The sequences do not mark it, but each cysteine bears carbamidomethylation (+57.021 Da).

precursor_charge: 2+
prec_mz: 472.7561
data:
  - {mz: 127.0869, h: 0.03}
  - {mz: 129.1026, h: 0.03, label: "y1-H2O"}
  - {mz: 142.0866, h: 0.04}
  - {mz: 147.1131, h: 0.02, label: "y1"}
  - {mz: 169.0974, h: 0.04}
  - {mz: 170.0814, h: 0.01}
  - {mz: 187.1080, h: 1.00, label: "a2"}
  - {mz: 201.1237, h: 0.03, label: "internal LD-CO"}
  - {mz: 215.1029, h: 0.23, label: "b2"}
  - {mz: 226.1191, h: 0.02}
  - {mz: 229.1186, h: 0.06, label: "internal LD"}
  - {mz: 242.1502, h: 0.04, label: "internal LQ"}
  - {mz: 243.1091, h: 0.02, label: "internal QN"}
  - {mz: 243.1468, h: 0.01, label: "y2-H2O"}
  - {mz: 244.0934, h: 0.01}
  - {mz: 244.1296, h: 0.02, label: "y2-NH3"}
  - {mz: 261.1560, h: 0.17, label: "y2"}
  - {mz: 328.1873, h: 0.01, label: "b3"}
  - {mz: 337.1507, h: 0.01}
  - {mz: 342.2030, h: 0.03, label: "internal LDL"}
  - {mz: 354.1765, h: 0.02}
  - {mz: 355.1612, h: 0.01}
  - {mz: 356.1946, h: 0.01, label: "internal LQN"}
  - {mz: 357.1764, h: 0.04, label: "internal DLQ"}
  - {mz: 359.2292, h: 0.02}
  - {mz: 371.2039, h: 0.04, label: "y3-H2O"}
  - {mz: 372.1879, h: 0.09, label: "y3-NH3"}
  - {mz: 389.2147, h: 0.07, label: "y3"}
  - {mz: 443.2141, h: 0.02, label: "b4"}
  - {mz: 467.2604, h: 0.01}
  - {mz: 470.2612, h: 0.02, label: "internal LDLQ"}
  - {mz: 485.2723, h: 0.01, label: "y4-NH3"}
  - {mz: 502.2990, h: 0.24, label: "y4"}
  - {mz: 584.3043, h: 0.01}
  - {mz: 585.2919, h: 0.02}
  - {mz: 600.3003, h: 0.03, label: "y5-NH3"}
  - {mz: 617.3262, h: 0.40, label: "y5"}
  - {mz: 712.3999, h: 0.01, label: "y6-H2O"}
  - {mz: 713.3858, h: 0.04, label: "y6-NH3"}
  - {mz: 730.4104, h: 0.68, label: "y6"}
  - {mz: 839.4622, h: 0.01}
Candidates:
- DVLDLQNK | 0.99
Theoretical neutral mass: 943.4975 Da
Error: +0.2 ppm
Intensity explained: 93%
Protein match: NPC intracellular cholesterol transporter 1 isoform X1 (LOC113497190, A0A7E5VWB4)
Position in protein: 478-485
Observed mass: 943.498 Da

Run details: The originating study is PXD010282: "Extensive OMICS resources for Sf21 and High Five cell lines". Organisms in this study: Spodoptera frugiperda and Trichoplusia ni. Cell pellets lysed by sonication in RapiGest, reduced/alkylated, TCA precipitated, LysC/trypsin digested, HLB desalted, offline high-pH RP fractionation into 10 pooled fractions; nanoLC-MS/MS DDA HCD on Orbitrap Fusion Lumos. Experimental condition: strain: High Five; material: cells; extract: tryptic peptides, high pH reversed-phase prefractionated; method: MaxQuant Andromeda peak list, HCD FTMS. The proteins were cleaved with trypsin. Multiply charged fragments may be listed at their singly charged m/z, since the data were charge-deconvoluted.